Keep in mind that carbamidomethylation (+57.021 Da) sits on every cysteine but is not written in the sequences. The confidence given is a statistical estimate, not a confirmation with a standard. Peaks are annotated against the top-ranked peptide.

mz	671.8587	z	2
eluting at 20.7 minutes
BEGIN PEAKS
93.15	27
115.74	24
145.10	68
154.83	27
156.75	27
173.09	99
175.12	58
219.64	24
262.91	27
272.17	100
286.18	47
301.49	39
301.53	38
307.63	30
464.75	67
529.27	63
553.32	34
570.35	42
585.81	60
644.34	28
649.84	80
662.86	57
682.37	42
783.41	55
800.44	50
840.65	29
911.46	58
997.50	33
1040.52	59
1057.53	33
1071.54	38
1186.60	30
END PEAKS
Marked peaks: [(175.12, "y1"), (272.17, "y2"), (570.35, "y5"), (800.44, "y7"), (464.75, "y8²⁺"), (1057.53, "y9"), (529.27, "y9²⁺"), (585.81, "y10²⁺"), (173.09, "b2"), (286.18, "b3"), (644.34, "b6"), (1071.54, "b10"), (553.32, "y5-NH3"), (682.37, "y6-NH3"), (783.41, "y7-NH3"), (911.46, "y8-NH3"), (1040.52, "y9-NH3"), (145.10, "a2"), (662.86, "precursor-H2O²⁺")]
Likeliest peptide: TAIEQTEAARPR
Assignment confidence: 0.99
Modifications: none | Elemental formula: C55H95N19O20 | Monoisotopic mass: 1341.7001 Da | Error: +2.1 ppm | Explained intensity: 71% | Protein match: TetR/AcrR family transcriptional regulator (OGH68_24145, A0ABY6IBK4) | Residues: 2-13 | Order not fixed by the main ion series: T1-A2, A8-R10

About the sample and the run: Origin (species): Streptomyces peucetius subsp. caesius. Proteins were cut into peptides with trypsin. Fragment spectra were generated by HCD and measured on Q Exactive HF.